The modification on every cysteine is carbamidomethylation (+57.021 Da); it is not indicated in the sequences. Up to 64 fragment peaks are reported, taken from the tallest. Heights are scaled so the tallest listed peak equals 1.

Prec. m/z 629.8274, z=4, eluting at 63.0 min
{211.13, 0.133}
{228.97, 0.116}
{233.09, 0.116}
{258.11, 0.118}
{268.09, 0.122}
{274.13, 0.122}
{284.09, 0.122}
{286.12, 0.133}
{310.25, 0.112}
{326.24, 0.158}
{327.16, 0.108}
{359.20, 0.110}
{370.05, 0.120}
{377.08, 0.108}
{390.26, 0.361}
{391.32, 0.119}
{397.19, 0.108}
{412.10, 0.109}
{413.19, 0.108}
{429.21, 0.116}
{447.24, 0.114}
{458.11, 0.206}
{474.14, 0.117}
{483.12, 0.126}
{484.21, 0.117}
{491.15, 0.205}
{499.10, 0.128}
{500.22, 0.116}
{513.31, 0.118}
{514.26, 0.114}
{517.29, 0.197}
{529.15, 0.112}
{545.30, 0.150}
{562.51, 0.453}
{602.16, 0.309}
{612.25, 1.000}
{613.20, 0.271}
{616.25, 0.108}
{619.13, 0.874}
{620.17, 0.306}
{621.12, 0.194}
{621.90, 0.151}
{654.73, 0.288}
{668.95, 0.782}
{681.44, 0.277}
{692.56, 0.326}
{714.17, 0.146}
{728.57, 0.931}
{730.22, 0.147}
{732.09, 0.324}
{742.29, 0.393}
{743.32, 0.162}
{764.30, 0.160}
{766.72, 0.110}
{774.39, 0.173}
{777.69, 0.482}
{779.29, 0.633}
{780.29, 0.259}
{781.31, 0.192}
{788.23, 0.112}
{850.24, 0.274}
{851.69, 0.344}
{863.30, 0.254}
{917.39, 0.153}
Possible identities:
1. VPLFGICLGHQLFALACGANTEK	0.99
Mods: only the fixed ones; Elemental formula: C113H178N30O31S2; Error: +3.5 ppm; Share of listed intensity explained: 32%; Bond coverage: 8 of 22; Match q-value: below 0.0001; Source protein: Carbamoyl phosphate synthase pyrimidine-specific small chain (pyrAA, P25993); Precursor neutral mass: 2515.280 Da; Order not shown by the fragments: V1-Q11, L12-F13, G18-A19, T21-K23
Identified fragments:
310.25	b3 or y6^2
377.08	y3
390.26	y7^2
474.14	y4-17
491.15	y4
612.25	b11^2
619.13	y6
620.17	y6 M+1
742.29	b13^2
777.69	b14^2
779.29	y7
850.24	y8

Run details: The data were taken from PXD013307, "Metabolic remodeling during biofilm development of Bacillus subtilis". Source organism: Bacillus subtilis subsp. subtilis NCIB 3610 = ATCC 6051 = DSM 10. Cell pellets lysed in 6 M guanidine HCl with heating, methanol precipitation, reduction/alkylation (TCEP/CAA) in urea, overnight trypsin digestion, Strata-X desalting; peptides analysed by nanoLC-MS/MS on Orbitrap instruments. Enzyme used for proteolysis: trypsin. Acquired with HCD fragmentation. Fragment masses are of low resolution, good to about 0.5 m/z.